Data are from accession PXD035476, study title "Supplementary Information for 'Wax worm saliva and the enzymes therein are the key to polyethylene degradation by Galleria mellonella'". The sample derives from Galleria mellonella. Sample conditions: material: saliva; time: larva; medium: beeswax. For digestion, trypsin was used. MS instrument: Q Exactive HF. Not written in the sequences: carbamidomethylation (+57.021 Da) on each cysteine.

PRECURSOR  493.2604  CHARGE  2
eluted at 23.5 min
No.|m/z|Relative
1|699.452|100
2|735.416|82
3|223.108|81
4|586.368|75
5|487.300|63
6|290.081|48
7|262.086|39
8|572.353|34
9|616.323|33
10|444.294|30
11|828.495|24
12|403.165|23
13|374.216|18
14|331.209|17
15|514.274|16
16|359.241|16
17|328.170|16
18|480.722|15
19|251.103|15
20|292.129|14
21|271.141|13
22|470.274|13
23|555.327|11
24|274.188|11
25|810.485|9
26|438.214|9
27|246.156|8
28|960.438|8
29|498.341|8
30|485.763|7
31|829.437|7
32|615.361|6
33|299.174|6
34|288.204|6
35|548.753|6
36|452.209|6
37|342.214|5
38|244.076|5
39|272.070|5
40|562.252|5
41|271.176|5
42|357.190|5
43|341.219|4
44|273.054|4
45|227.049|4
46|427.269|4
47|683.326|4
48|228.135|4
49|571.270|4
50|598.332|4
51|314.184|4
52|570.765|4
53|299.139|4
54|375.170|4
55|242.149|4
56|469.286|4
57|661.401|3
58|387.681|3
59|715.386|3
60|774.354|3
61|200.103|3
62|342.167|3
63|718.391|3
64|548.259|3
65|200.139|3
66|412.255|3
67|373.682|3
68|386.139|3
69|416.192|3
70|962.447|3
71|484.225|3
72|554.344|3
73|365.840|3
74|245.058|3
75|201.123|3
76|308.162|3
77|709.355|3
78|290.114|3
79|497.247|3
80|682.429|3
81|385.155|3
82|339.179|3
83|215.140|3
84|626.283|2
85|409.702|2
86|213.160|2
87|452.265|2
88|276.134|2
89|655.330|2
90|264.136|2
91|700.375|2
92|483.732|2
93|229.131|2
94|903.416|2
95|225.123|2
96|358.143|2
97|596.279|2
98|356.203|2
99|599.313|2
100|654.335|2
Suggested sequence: SYYQLGVR
Assignment confidence: 0.99
Modified residues: none; Chemical formula: C45H68N12O13; Error: +3.4 ppm; Bond coverage: 5 of 7; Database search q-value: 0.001; From protein: Dipeptidase (LOC113517853, A0ABM3MJ15); Position in protein: 207-214; Protein's organism: Galleria mellonella; Observed mass: 984.506 Da; Order not shown by the fragments: S1-Y2, V7-R8
Ion assignments: 223.11 = a2, 251.10 = b2, 274.19 = y2, 299.17 = internal QLG, 314.18 = y3-NH3, 331.21 = y3, 427.27 = y4-NH3, 444.29 = y4, 555.33 = y5-NH3, 572.35 = y5, 718.39 = y6-NH3, 735.42 = y6